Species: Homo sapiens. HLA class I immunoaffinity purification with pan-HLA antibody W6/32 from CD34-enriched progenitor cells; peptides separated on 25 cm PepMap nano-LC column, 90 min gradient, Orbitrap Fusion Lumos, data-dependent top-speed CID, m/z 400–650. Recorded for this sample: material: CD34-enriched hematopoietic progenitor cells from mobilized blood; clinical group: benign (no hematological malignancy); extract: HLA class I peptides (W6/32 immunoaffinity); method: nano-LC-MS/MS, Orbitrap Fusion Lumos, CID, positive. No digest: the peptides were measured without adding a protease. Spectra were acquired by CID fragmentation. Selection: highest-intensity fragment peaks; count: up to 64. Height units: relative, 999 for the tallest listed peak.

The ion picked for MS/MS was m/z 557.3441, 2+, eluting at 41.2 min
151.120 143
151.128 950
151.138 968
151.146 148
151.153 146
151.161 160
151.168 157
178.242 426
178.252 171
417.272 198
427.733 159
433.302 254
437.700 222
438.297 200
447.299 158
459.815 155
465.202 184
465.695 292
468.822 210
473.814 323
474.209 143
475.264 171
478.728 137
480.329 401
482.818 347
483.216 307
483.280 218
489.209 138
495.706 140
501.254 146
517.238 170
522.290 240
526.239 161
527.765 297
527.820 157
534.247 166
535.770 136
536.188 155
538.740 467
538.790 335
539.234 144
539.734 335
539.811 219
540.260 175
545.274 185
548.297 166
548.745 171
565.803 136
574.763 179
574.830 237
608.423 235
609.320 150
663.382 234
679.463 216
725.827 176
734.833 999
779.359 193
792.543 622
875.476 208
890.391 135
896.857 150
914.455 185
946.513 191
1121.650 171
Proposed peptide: RPLLKAITAM (99%)
Modified residues: none; Theoretical neutral mass: 1112.6740 Da; Precursor mass error: -0.3 ppm; Explained intensity: 16%; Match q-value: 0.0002; Protein match: Probable ATP-dependent RNA helicase DDX27 (DDX27, Q96GQ7); Position in protein: 196-205; Neutral mass: 1112.674 Da; Stretches of unproven order: R1-L4
Peaks accounted for:
mz,ion
480.329,b4
608.423,b5
679.463,b6
792.543,b7
447.299,b8 2+
482.818,b9 2+
438.297,b8-H2O 2+
473.814,b9-H2O 2+